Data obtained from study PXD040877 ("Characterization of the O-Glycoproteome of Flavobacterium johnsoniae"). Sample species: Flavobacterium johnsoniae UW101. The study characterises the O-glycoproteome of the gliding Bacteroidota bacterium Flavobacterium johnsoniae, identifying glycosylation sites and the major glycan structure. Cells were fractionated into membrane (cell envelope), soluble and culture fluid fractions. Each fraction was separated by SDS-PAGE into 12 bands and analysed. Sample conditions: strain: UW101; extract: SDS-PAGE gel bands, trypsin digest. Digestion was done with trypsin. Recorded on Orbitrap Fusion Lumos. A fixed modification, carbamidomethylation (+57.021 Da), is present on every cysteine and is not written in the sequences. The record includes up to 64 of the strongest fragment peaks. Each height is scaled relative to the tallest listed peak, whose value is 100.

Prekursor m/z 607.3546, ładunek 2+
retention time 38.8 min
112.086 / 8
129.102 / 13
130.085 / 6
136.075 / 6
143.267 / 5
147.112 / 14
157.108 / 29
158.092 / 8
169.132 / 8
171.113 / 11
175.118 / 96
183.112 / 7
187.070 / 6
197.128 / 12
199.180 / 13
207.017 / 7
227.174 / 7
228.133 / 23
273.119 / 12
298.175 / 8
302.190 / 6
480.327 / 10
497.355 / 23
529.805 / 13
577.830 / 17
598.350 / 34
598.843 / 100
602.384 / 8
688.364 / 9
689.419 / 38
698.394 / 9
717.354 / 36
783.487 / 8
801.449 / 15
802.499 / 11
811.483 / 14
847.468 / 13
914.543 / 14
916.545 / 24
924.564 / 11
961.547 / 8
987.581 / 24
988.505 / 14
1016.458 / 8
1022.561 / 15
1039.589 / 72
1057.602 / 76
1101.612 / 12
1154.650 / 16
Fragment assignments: immonium R-NH3 (112.086); y1-H2O (157.108); y1-NH3 (158.092); y1 (175.118); internal-LL-CO (199.180); internal-LL (227.174); y2-NH3 (273.119); b4 (480.327); precursor-H2O²⁺ (598.350); precursor-NH3²⁺ (598.843); b5 (698.394); y5-NH3 (717.354); a6 (783.487); b6 (811.483); y6 (847.468); b7 (924.564); b8-NH3 (1022.561); b8 (1039.589); y8 (1057.602)
Proposed peptide: RPLLW(+31.99)ILDR - good
Precursor mass error: -2.7 ppm | Share of listed intensity explained: 60% | Backbone bonds with an ion: 7 of 8 | Protein's organism: Flavobacterium johnsoniae | Observed mass: 1212.695 Da | Order not shown by the fragments: P2-L3